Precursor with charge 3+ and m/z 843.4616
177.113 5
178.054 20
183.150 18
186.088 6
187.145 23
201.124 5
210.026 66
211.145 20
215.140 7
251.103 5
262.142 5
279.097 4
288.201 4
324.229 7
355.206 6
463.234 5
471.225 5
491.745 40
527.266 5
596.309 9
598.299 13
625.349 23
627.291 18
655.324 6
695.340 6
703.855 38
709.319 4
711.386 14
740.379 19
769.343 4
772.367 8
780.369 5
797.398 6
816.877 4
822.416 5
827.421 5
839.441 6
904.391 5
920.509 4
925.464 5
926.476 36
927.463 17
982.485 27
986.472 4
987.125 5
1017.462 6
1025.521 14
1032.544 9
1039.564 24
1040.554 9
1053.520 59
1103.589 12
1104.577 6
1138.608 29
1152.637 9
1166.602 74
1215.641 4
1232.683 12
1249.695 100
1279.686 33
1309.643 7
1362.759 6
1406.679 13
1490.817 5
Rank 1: C(pyrocam)RDLVLGQGALIPLLSQLNEHAK [70%]; else anything else [30%]
Explained peaks: 355.206: y3 | 598.299: y5 | 711.386: y6 | 839.441: y7 | 926.476: y8 | 1039.564: y9 | 1152.637: y10 | 1249.695: y11 | 625.349: y11(2+) | 1362.759: y12 | 627.291: b5 | 740.379: b6 | 797.398: b7 | 925.464: b8 | 463.234: b8(2+) | 982.485: b9 | 491.745: b9(2+) | 1053.520: b10 | 527.266: b10(2+) | 1166.602: b11 | 1279.686: b12 | 201.124: y2-NH3 | 822.416: y7-NH3 | 1232.683: y11-NH3 | 780.369: b7-NH3 | 1025.521: a10 | 1138.608: a11 | 183.150: IP-CO internal | 186.088: GQ internal | 211.145: IP internal | 324.229: LIP internal

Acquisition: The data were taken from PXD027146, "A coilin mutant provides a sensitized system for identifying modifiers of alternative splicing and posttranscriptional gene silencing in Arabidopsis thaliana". Organism: Arabidopsis thaliana. Experimental condition: strain: Col-0; material: seedlings; time: 2 weeks old. Peptides were produced with trypsin as the protease. Instrument used: Q Exactive. Fragmentation used: HCD.